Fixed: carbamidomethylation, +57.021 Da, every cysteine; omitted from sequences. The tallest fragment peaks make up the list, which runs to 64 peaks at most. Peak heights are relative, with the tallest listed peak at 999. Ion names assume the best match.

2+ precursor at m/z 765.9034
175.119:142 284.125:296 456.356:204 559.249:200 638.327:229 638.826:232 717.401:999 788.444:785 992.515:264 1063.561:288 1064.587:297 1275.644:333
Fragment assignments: 175.119 y1+, 284.125 PDA internal, 559.249 PDAGFA internal, 638.327 y12++, 638.826 y12++ isotope, 717.401 y6+, 788.444 y7+, 992.515 y9+, 1063.561 y10+, 1275.644 y12+
Candidates, best first: {"AALPDAGFAPNAFLR": "strong, 90%"}
PTMs: none | Calculated mass: 1529.7991 Da | Precursor error: -4.4 ppm | Intensity explained: 88% | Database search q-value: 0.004 | Measured neutral mass: 1529.792 Da | Stretches of unproven order: A1-L3, P4-D5, G7-F8, P10-L14

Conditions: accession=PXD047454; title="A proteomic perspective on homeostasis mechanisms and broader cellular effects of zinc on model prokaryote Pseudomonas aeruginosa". The sample under study is from Pseudomonas aeruginosa PAO1. The sample: material: cells; medium: M9 minimal medium; time: 16 h (mid-log phase). Proteolytic enzyme: trypsin. The peptides were measured on Q Exactive.